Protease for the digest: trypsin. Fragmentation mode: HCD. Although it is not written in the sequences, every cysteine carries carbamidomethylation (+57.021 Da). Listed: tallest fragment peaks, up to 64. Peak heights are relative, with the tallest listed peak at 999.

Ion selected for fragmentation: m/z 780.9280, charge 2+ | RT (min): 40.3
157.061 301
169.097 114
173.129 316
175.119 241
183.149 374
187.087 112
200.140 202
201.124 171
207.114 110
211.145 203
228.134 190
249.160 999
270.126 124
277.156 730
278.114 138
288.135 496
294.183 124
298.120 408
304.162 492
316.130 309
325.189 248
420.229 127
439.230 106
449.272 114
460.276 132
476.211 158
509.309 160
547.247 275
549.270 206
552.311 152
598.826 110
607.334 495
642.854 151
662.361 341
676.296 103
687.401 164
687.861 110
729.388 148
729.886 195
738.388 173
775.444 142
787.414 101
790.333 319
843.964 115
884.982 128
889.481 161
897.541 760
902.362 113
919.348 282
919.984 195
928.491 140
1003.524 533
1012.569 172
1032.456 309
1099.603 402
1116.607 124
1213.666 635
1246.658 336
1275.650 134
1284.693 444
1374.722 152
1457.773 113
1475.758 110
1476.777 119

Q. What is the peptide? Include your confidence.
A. YIAPINNILECIK
Est. probability: 99%
Other candidates: none

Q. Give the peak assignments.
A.
y3	420.229
y4	549.270
y5	662.361
y6	775.444
y7	889.481
y8	1003.524
y9	1116.607
y10	1213.666
y10++	607.334
y11	1284.693
y11++	642.854
b2	277.156
b9	1012.569
y10-NH3++	598.826
a2	249.160
internal PIN	325.189
internal PINN	439.230
internal PINNI	552.311
Probably co-isolated: SILQMSLDHHIVTPLTSLVIENEAGDER [z=4] - y1 175.119, b2 201.124, y2 304.162, y4 476.211, y5 547.247, y7 790.333, y9 1032.456, b11 1275.650, b12 1374.722, b13 1475.758